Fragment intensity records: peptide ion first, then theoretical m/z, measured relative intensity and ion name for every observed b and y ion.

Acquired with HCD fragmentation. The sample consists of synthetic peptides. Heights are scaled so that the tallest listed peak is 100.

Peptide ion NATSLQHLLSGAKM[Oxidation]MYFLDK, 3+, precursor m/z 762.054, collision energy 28
147.1128 : 30 [y1]; 186.0873 : 65 [b2]; 262.1397 : 33 [y2]
287.1350 : 15 [b3]; 375.2238 : 8 [y3]; 522.2922 : 12 [y4]
546.2668 : 5 [y8^2+]; 581.7854 : 4 [y9^2+]; 653.8121 : 6 [y11^2+]
685.3555 : 19 [y5]; 710.3542 : 6 [y12^2+]; 752.3686 : 6 [b7]
766.8962 : 15 [y13^2+]; 816.3961 : 14 [y6]; 835.4257 : 39 [y14^2+]
865.4526 : 6 [b8]; 881.9344 : 5 [b16^2+]; 899.4550 : 35 [y15^2+]
955.9970 : 23 [y16^2+]; 963.4315 : 19 [y7]; 978.5367 : 13 [b9]
999.5130 : 80 [y17^2+]; 1050.0369 : 100 [y18^2+]; 1091.5264 : 19 [y8]
1193.6273 : 6 [b12]; 1306.6171 : 12 [y11]

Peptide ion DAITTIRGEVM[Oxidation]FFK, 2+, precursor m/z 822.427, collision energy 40
147.1128 : 100 [y1]; 187.0713 : 46 [b2]; 294.1812 : 95 [y2]
300.1554 : 34 [b3]; 386.2216 : 3 [b7^2+]; 401.2031 : 16 [b4]
441.2496 : 22 [y3]; 479.2536 : 3 [b9^2+]; 502.2508 : 30 [b5]
528.7878 : 2 [b10^2+]; 588.2850 : 4 [y4]; 615.3348 : 2 [b6]
672.8527 : 2 [y11^2+]; 687.3535 : 2 [y5]; 771.4359 : 19 [b7]
828.4574 : 4 [b8]; 873.4175 : 2 [y7]; 957.5000 : 55 [b9]
1056.5684 : 33 [b10]; 1203.6038 : 16 [b11]; 1243.6504 : 2 [y10]
1344.6980 : 2 [y11]

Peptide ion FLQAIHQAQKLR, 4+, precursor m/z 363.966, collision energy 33
175.1190 : 58 [y1]; 208.6526 : 3 [y3^2+]; 261.1598 : 5 [b2]
288.2030 : 41 [y2]; 294.1752 : 11 [y7^3+]; 308.2005 : 3 [y5^2+]
331.8699 : 3 [y8^3+]; 355.5490 : 2 [y9^3+]; 355.7029 : 3 [b6^2+]
372.2298 : 7 [y6^2+]; 389.2183 : 4 [b3]; 389.2207 : 4 [b10^3+]
416.2980 : 39 [y3]; 440.7592 : 100 [y7^2+]; 460.2554 : 1 [b4]
497.3012 : 12 [y8^2+]; 532.8198 : 19 [y9^2+]; 544.3566 : 31 [y4]
596.8491 : 7 [y10^2+]; 615.3937 : 70 [y5]; 743.4523 : 72 [y6]
880.5112 : 22 [y7]; 993.5952 : 4 [y8]

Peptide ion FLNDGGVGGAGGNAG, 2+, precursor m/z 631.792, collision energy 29
147.0764 : 100 [y2]; 261.1194 : 23 [y3]; 261.1598 : 86 [b2]
318.1408 : 19 [y4]; 375.1623 : 13 [y5]; 375.2027 : 29 [b3]
490.2296 : 33 [b4]; 503.2209 : 28 [y7]; 560.2423 : 48 [y8]
604.2725 : 14 [b6]; 659.3107 : 13 [y9]; 703.3409 : 31 [b7]
760.3624 : 22 [b8]; 817.3839 : 16 [b9]; 888.4210 : 23 [b10]
1002.4639 : 20 [b12]; 1116.5068 : 36 [b13]

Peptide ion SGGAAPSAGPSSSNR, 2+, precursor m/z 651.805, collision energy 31
145.0608 : 1 [b2]; 175.1190 : 1 [y1]; 202.0822 : 8 [b3]
273.1194 : 18 [b4]; 289.1619 : 1 [y2]; 344.1565 : 19 [b5]
352.6697 : 1 [y7^2+]; 376.1939 : 2 [y3]; 431.7043 : 1 [y9^2+]
441.2092 : 1 [b6]; 463.2259 : 2 [y4]; 480.2307 : 44 [y10^2+]
515.7493 : 10 [y11^2+]; 528.2413 : 1 [b7]; 550.2579 : 1 [y5]
551.2678 : 1 [y12^2+]; 599.2784 : 2 [b8]; 647.3107 : 9 [y6]
656.2998 : 1 [b9]; 704.3322 : 18 [y7]; 775.3693 : 9 [y8]
862.4013 : 10 [y9]; 959.4541 : 100 [y10]; 1030.4912 : 8 [y11]
1101.5283 : 1 [y12]

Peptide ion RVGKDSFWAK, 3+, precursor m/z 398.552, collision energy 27
147.1128 : 55 [y1]; 218.1499 : 43 [y2]; 221.1503 : 11 [b4^2+]
256.1768 : 15 [b2]; 278.6637 : 100 [b5^2+]; 313.1983 : 66 [b3]
319.6685 : 5 [y5^2+]; 322.1797 : 25 [b6^2+]; 377.1819 : 3 [y6^2+]
395.7140 : 9 [b7^2+]; 404.2292 : 75 [y3]; 441.2294 : 4 [y7^2+]
441.2932 : 52 [b4]; 469.7402 : 3 [y8^2+]; 488.7536 : 25 [b8^2+]
524.2722 : 52 [b9^2+]; 551.2977 : 48 [y4]; 556.3202 : 29 [b5]
638.3297 : 82 [y5]; 643.3522 : 9 [b6]; 753.3566 : 60 [y6]
790.4206 : 16 [b7]; 938.4730 : 4 [y8]